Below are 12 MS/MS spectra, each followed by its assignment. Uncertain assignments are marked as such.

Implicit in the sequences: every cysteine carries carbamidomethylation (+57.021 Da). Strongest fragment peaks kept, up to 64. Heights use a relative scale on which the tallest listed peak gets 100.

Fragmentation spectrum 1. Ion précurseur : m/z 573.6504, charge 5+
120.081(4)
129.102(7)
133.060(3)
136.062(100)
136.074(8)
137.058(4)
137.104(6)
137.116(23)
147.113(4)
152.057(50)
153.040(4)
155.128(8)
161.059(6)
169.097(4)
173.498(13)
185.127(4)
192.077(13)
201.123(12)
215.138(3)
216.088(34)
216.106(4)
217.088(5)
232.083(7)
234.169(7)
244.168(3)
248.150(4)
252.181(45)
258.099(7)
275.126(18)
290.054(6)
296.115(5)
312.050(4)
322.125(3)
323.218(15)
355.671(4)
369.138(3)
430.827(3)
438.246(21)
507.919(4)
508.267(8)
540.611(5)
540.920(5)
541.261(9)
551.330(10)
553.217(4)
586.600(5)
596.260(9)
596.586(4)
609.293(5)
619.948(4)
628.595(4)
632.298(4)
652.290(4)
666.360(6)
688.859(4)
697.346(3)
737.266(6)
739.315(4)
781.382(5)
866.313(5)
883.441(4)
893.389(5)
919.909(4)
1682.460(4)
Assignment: HHYDS[Phospho]DEK[Label:13C(6)15N(2)]SETR[Label:13C(6)15N(4)]ENGVTDDLDAPK[Label:13C(6)15N(2)]
Confidence: 0.80
Next best: HHYDSDEK[Label:13C(6)15N(2)]S[Phospho]ETR[Label:13C(6)15N(4)]ENGVTDDLDAPK[Label:13C(6)15N(2)] (confidence 0.10)
The peaks do not settle the modification site.
Peak assignments under the best match:
* 155.13 = y1
* 252.18 = y2
* 323.22 = y3
* 438.25 = y4
* 551.33 = y5
* 666.36 = y6
* 781.38 = y7
* 275.13 = b2
* 553.22 = b4
* 137.12 = y1-H2O
* 234.17 = y2-H2O
* 632.30 = y12-H2O^2
* 737.27 = b6-H3PO4
* 369.14 = b6-H3PO4^2
* 866.31 = b7-H3PO4
* 893.39 = b15-H3PO4^2
* 136.07 = imm(Y)

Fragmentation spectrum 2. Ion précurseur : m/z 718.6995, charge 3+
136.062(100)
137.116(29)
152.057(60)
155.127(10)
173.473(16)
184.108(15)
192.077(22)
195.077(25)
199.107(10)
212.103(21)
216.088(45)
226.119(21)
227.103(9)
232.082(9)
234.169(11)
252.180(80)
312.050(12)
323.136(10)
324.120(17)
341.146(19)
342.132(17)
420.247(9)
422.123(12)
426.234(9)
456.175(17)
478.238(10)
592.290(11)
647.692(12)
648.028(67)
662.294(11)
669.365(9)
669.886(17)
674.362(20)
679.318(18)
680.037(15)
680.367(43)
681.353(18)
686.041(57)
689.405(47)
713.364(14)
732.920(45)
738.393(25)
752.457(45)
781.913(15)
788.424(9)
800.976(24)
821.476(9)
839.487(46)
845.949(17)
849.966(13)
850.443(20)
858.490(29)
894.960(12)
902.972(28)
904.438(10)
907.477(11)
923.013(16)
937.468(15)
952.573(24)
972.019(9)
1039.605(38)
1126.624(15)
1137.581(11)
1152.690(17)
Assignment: NPEDK[Label:13C(6)15N(2)]SPQLSLSPR[Label:13C(6)15N(4)]PAS[Phospho]PK[Label:13C(6)15N(2)]
Confidence: 0.99
Elemental formula: C70[13C]18H147N18[15N]8O33P
Calculated monoisotopic mass: 2153.0728 Da
Matched intensity: 64%
Peak assignments:
* 155.13 = y1
* 252.18 = y2
* 850.44 = y7
* 937.47 = y8
* 1137.58 = y10
* 738.39 = y13^2
* 781.91 = y14^2
* 849.97 = y15^2
* 907.48 = y16^2
* 972.02 = y17^2
* 212.10 = b2
* 341.15 = b3
* 456.18 = b4
* 592.29 = b5
* 679.32 = b6
* 904.44 = b8
* 137.12 = y1-H2O
* 234.17 = y2-H2O
* 752.46 = y7-H3PO4
* 839.49 = y8-H3PO4
* 420.25 = y8-H3PO4^2
* 952.57 = y9-H3PO4
* 1039.61 = y10-H3PO4
* 1152.69 = y11-H3PO4
* 681.35 = y12-NH3^2
* 689.41 = y13-H3PO4^2
* 732.92 = y14-H3PO4^2
* 800.98 = y15-H3PO4^2
* 858.49 = y16-H3PO4^2
* 923.01 = y17-H3PO4^2
* 195.08 = b2-NH3
* 323.14 = b3-H2O
* 324.12 = b3-NH3
* 662.29 = b6-NH3
* 902.97 = b17-H3PO4^2
* 184.11 = a2
* 686.04 = prec-H3PO4^3
* 199.11 = PE-CO internal
* 226.12 = PQ internal
* 227.10 = PE internal
* 342.13 = PED internal
* 426.23 = SPQL internal
* 478.24 = PEDK[Label:13C(6)15N(2)] internal

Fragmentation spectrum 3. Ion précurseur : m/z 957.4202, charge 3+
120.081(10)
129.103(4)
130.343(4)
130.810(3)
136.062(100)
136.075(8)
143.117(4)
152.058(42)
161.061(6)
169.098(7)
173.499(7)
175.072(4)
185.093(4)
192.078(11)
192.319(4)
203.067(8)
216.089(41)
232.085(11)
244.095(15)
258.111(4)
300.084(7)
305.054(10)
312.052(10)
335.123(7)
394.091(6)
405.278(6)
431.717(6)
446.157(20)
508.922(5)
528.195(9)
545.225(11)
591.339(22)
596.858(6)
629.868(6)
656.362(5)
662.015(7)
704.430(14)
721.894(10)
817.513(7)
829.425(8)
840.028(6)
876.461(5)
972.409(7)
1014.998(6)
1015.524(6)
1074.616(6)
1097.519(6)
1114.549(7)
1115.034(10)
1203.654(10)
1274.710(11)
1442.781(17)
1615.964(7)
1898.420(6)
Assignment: no reliable match

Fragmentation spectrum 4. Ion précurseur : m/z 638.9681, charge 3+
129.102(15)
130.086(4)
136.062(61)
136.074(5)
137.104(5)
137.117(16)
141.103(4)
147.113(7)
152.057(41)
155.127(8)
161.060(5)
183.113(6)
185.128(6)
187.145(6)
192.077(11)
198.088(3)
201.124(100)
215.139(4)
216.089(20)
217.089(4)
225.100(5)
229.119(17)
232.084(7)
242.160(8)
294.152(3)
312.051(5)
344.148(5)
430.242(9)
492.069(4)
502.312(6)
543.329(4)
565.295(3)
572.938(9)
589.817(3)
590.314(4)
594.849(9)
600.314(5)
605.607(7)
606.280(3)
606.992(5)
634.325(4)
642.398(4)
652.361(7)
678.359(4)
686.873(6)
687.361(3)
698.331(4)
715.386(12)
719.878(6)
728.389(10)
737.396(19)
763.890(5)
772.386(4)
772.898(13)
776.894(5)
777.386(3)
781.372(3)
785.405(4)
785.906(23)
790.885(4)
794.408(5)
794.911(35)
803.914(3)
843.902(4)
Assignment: DLDTS[Phospho]DR[Label:13C(6)15N(4)]K[Label:13C(6)15N(2)]EDVLSTSK[Label:13C(6)15N(2)]
Confidence: 0.95
Elemental formula: C55[13C]18H126N13[15N]8O35P
Calculated monoisotopic mass: 1913.8829 Da
Matched intensity: 39%
Peak assignments:
* 155.13 = y1
* 242.16 = y2
* 430.24 = y4
* 543.33 = y5
* 642.40 = y6
* 594.85 = y10^2
* 652.36 = y11^2
* 843.90 = y14^2
* 229.12 = b2
* 344.15 = b3
* 137.12 = y1-H2O
* 686.87 = y12-H3PO4^2
* 737.40 = y13-H3PO4^2
* 777.39 = y13-H2O^2
* 794.91 = y14-H3PO4^2
* 201.12 = a2

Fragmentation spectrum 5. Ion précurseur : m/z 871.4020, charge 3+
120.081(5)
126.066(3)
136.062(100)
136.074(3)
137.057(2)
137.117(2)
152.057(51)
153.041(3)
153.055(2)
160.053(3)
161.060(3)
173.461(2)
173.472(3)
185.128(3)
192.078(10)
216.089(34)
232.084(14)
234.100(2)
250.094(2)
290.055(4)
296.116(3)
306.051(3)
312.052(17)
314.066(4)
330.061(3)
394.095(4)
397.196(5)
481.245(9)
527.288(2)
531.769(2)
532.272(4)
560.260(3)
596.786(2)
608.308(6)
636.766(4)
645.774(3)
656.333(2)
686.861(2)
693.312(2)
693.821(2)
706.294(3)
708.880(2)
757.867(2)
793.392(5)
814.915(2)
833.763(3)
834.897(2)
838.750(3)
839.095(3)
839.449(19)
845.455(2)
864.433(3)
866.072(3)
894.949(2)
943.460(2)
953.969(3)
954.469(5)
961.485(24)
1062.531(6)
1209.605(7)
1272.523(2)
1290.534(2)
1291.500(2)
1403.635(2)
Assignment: TSSPR[Label:13C(6)15N(4)]S[Phospho]PPSSSEIFTPAHEENVR[Label:13C(6)15N(4)]
Confidence: 0.50
Next best: TSS[Phospho]PR[Label:13C(6)15N(4)]SPPSSSEIFTPAHEENVR[Label:13C(6)15N(4)] (confidence 0.30); TS[Phospho]SPR[Label:13C(6)15N(4)]SPPSSSEIFTPAHEENVR[Label:13C(6)15N(4)] (confidence 0.15); T[Phospho]SSPR[Label:13C(6)15N(4)]SPPSSSEIFTPAHEENVR[Label:13C(6)15N(4)] (confidence 0.05)
The peaks do not settle the modification site.
Peak assignments under the best match:
* 185.13 = y1
* 527.29 = y4
* 656.33 = y5
* 793.39 = y6
* 397.20 = y6^2
* 864.43 = y7
* 961.49 = y8
* 481.25 = y8^2
* 1062.53 = y9
* 531.77 = y9^2
* 1209.61 = y10
* 953.97 = y17^2
* 706.29 = b6
* 1290.53 = b12
* 645.77 = b12^2
* 1403.64 = b13
* 608.31 = b6-H3PO4
* 1272.52 = b12-H2O
* 596.79 = b12-H3PO4^2
* 636.77 = b12-H2O^2
* 693.31 = b13-H2O^2
* 838.75 = prec-H3PO4^3
* 120.08 = imm(F)
* 693.82 = b13-H2O^2 iso1
* 839.10 = prec-H3PO4^3 iso1
* 954.47 = y17^2 iso1

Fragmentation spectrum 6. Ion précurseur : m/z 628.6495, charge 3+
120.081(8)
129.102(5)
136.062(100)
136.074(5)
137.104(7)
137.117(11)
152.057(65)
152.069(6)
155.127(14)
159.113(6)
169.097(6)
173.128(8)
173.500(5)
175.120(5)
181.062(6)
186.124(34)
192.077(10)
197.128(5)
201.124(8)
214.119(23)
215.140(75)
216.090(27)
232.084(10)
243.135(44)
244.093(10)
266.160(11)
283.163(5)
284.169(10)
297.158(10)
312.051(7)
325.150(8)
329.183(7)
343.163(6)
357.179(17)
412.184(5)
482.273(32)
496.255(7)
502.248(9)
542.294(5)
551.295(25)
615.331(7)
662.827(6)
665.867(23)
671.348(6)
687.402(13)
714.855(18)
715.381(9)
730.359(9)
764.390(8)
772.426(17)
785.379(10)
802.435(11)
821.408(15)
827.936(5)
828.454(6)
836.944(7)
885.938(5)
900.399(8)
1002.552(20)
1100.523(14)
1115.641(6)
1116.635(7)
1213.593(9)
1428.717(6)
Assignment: LENVSQLSLDK[Label:13C(6)15N(2)]S[Phospho]PTEK[Label:13C(6)15N(2)]
Confidence: 0.99
Elemental formula: C64[13C]12H131N16[15N]4O32P
Calculated monoisotopic mass: 1882.9260 Da
Matched intensity: 60%
Peak assignments:
* 155.13 = y1
* 284.17 = y2
* 482.27 = y4
* 785.38 = y6
* 900.40 = y7
* 1100.52 = y9
* 1213.59 = y10
* 1428.72 = y12
* 714.86 = y12^2
* 764.39 = y13^2
* 821.41 = y14^2
* 885.94 = y15^2
* 243.14 = b2
* 357.18 = b3
* 671.35 = b6
* 137.12 = y1-H2O
* 266.16 = y2-H2O
* 551.30 = y5-H3PO4
* 687.40 = y6-H3PO4
* 802.44 = y7-H3PO4
* 1002.55 = y9-H3PO4
* 1115.64 = y10-H3PO4
* 662.83 = y11-NH3^2
* 665.87 = y12-H3PO4^2
* 772.43 = y14-H3PO4^2
* 836.94 = y15-H3PO4^2
* 215.14 = a2
* 329.18 = a3
* 173.13 = LS-CO internal
* 186.12 = NV-CO internal
* 201.12 = LS internal
* 214.12 = NV internal
* 244.09 = EN internal
* 325.15 = ENV-H2O internal
* 343.16 = ENV internal
* 1116.64 = y10-H3PO4 iso1

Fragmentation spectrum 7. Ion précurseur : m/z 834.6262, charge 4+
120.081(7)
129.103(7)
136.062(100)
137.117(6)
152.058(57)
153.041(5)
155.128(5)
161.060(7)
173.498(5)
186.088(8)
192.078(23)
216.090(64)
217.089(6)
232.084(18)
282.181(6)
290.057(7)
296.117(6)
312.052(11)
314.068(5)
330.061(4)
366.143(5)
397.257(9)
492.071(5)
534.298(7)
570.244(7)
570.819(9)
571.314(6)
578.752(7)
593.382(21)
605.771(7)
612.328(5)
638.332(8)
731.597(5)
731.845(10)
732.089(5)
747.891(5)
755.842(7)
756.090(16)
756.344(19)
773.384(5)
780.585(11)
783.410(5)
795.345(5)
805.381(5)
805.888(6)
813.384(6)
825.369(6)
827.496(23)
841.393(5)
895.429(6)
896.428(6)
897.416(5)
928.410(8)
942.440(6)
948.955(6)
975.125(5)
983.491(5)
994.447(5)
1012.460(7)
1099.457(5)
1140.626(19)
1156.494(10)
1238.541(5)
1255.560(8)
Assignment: none found

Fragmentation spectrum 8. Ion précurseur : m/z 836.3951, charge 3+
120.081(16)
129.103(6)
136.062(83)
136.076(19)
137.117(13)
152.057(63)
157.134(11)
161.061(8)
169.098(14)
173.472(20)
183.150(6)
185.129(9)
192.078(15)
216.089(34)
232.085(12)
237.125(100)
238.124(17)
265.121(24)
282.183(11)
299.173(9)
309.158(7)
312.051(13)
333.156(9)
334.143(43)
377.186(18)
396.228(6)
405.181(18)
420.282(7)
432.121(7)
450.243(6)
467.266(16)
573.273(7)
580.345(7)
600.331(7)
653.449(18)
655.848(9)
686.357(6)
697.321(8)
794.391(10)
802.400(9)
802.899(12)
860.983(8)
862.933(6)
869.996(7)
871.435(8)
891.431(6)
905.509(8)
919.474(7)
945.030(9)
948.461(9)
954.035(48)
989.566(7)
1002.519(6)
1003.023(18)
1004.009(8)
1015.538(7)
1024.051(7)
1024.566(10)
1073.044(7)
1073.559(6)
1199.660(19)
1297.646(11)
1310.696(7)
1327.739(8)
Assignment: TYS[Phospho]APAINAIQGGSFES[Phospho]PK[Label:13C(6)15N(2)]K[Label:13C(6)15N(2)]EK[Label:13C(6)15N(2)]
Confidence: 0.80
Next best: TYS[Phospho]APAINAIQGGS[Phospho]FESPK[Label:13C(6)15N(2)]K[Label:13C(6)15N(2)]EK[Label:13C(6)15N(2)] (confidence 0.15)
The peaks do not settle the modification site.
Peak assignments under the best match:
* 420.28 = y3
* 653.45 = y5
* 1297.65 = y11
* 1003.02 = y18^2
* 265.12 = b2
* 432.12 = b3
* 137.12 = y1-H2O
* 1199.66 = y11-H3PO4
* 600.33 = y11-H3PO4^2
* 870.00 = y16-H3PO4^2
* 905.51 = y17-H3PO4^2
* 954.04 = y18-H3PO4^2
* 1073.04 = y20-H3PO4^2
* 334.14 = b3-H3PO4
* 405.18 = b4-H3PO4
* 573.27 = b6-H3PO4
* 686.36 = b7-H3PO4
* 871.44 = b9-H3PO4
* 237.13 = a2
* 157.13 = AI-CO internal
* 169.10 = AP internal
* 185.13 = AI internal
* 282.18 = PAI internal
* 299.17 = AIN internal
* 396.23 = PAIN internal
* 467.27 = PAINA internal
* 580.35 = PAINAI internal
* 120.08 = imm(F)
* 136.08 = imm(Y)
* 238.12 = a2 iso1
* 1073.56 = y20-H3PO4^2 iso1

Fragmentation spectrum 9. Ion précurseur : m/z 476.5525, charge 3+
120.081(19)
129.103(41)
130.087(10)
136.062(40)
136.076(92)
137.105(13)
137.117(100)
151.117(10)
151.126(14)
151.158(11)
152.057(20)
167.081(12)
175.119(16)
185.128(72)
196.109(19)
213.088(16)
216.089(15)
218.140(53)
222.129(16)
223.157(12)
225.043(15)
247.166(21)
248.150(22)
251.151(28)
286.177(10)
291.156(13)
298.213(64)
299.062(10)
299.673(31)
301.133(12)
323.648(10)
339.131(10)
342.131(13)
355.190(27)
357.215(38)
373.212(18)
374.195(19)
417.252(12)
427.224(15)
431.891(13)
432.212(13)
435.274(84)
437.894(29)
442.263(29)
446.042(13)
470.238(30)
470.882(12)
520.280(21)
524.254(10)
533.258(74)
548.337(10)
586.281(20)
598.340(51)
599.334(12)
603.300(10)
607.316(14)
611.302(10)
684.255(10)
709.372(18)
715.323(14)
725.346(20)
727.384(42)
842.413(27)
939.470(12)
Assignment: QK[Label:13C(6)15N(2)]GS[Phospho]PDEYHLR[Label:13C(6)15N(4)]
Confidence: 0.99
Elemental formula: C45[13C]12H89N12[15N]6O22P
Calculated monoisotopic mass: 1426.6361 Da
Matched intensity: 54%
Peak assignments:
* 185.13 = y1
* 298.21 = y2
* 435.27 = y3
* 218.14 = y3^2
* 598.34 = y4
* 299.67 = y4^2
* 727.38 = y5
* 842.41 = y6
* 939.47 = y7
* 470.24 = y7^2
* 291.16 = y4-NH3^2
* 709.37 = y5-H2O
* 355.19 = y5-H2O^2
* 533.26 = y9-H3PO4^2
* 247.17 = b2-H2O
* 248.15 = b2-NH3
* 603.30 = b6-H3PO4
* 684.26 = b6-NH3
* 470.88 = prec-NH3^3
* 213.09 = PD internal
* 223.16 = HL-CO internal
* 251.15 = HL internal
* 301.13 = YH internal
* 342.13 = PDE internal
* 136.08 = imm(Y)
* 599.33 = y4 iso1

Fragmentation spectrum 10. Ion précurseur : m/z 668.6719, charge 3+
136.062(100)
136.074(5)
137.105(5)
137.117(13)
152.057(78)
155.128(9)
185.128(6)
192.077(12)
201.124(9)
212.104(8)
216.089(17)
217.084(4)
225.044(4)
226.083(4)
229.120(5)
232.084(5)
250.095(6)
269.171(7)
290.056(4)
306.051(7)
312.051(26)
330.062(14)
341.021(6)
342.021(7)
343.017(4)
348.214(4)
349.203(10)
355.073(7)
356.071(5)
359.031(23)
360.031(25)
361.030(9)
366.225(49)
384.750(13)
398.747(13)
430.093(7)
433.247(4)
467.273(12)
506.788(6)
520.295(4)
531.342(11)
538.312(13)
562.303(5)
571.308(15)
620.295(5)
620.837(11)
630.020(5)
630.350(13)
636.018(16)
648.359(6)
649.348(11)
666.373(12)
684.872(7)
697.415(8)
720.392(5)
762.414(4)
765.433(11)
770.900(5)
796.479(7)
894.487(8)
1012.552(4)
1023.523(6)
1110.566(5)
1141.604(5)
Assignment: VER[Label:13C(6)15N(4)]K[Label:13C(6)15N(2)]PS[Phospho]VSEEVQATPNK[Label:13C(6)15N(2)]
Confidence: 0.95
Elemental formula: C62[13C]18H137N16[15N]8O32P
Calculated monoisotopic mass: 2002.9935 Da
Matched intensity: 39%
Peak assignments:
* 155.13 = y1
* 269.17 = y2
* 366.23 = y3
* 467.27 = y4
* 538.31 = y5
* 666.37 = y6
* 765.43 = y7
* 1023.52 = y9
* 229.12 = b2
* 531.34 = b4
* 620.30 = b10^2
* 137.12 = y1-H2O
* 348.21 = y3-H2O
* 349.20 = y3-NH3
* 520.30 = y5-H2O
* 648.36 = y6-H2O
* 649.35 = y6-NH3
* 697.42 = b6-H3PO4
* 796.48 = b7-H3PO4
* 398.75 = b7-H3PO4^2
* 1012.55 = b9-H3PO4
* 506.79 = b9-H3PO4^2
* 1141.60 = b10-H3PO4
* 571.31 = b10-H3PO4^2
* 620.84 = b11-H3PO4^2
* 684.87 = b12-H3PO4^2
* 720.39 = b13-H3PO4^2
* 201.12 = a2
* 636.02 = prec-H3PO4^3

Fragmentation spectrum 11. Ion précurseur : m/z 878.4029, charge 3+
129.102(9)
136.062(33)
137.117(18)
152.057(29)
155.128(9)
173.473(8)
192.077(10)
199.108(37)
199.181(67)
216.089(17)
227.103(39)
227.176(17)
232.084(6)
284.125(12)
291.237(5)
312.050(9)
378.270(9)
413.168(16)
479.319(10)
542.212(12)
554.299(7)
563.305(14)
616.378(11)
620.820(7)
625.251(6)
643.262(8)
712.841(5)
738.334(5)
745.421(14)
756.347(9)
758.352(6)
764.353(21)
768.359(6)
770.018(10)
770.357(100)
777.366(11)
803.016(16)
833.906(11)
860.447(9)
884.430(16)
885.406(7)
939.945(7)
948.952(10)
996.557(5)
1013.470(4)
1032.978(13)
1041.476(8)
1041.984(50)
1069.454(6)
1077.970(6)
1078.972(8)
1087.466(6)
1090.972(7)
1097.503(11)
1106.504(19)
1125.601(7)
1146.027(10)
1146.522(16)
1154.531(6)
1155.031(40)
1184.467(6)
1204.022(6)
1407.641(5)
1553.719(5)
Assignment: LLPEGEETLES[Phospho]DDEK[Label:13C(6)15N(2)]DEHTSK[Label:13C(6)15N(2)]K[Label:13C(6)15N(2)]
Confidence: 0.99
Elemental formula: C87[13C]18H170N21[15N]6O48P
Calculated monoisotopic mass: 2632.1855 Da
Matched intensity: 57%
Peak assignments:
* 155.13 = y1
* 291.24 = y2
* 378.27 = y3
* 479.32 = y4
* 616.38 = y5
* 745.42 = y6
* 860.45 = y7
* 996.56 = y8
* 1125.60 = y9
* 563.31 = y9^2
* 620.82 = y10^2
* 1090.97 = y18^2
* 1204.02 = y20^2
* 803.02 = y20^3
* 227.18 = b2
* 137.12 = y1-H2O
* 554.30 = y9-H2O^2
* 712.84 = y12-H3PO4^2
* 1553.72 = y13-H3PO4
* 777.37 = y13-H3PO4^2
* 833.91 = y14-H3PO4^2
* 884.43 = y15-H3PO4^2
* 948.95 = y16-H3PO4^2
* 1013.47 = y17-H3PO4^2
* 1041.98 = y18-H3PO4^2
* 1106.50 = y19-H3PO4^2
* 1155.03 = y20-H3PO4^2
* 199.18 = a2
* 199.11 = PE-CO internal
* 227.10 = PE internal
* 284.13 = PEG internal
* 413.17 = PEGE internal
* 542.21 = PEGEE internal
* 643.26 = PEGEET internal

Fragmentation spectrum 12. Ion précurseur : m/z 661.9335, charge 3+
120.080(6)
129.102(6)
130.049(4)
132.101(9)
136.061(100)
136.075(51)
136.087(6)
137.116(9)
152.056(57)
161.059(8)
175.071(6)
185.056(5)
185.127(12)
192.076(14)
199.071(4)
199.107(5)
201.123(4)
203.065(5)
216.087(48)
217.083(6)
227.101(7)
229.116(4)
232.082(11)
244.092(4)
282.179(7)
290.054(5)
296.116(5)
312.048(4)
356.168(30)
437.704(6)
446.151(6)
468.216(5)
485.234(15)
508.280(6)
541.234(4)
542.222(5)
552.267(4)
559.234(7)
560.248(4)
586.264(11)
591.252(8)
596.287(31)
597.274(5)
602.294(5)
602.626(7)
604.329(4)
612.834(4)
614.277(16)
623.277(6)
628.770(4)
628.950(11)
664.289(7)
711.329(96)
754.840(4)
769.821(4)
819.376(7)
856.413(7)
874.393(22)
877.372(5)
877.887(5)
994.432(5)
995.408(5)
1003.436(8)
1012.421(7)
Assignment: DSENLAS[Phospho]PSEYPENGER[Label:13C(6)15N(4)]
Confidence: 0.90
Next best: DSENLASPS[Phospho]EYPENGER[Label:13C(6)15N(4)] (confidence 0.10)
The peaks do not settle the modification site.
Elemental formula: C71[13C]6H117N18[15N]4O37P
Calculated monoisotopic mass: 1982.7770 Da
Matched intensity: 42%
Peak assignments under the best match:
* 185.13 = y1
* 485.23 = y4
* 614.28 = y5
* 711.33 = y6
* 356.17 = y6^2
* 874.39 = y7
* 437.70 = y7^2
* 1003.44 = y8
* 769.82 = y13^2
* 203.07 = b2
* 446.15 = b4
* 559.23 = b5
* 628.77 = y11-H3PO4^2
* 664.29 = y12-H3PO4^2
* 185.06 = b2-H2O
* 1012.42 = b10-H3PO4
* 175.07 = a2
* 199.07 = SE-H2O internal
* 199.11 = PE-CO internal
* 217.08 = SE internal
* 227.10 = PE internal
* 244.09 = EN internal
* 136.08 = imm(Y)

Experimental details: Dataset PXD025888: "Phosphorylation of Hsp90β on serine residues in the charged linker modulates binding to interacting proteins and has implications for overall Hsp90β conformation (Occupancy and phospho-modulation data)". The sample analysed here came from Homo sapiens. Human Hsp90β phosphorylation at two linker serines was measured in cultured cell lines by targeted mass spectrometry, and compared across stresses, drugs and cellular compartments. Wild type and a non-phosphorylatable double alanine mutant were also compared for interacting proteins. Instrument of acquisition: Orbitrap Fusion.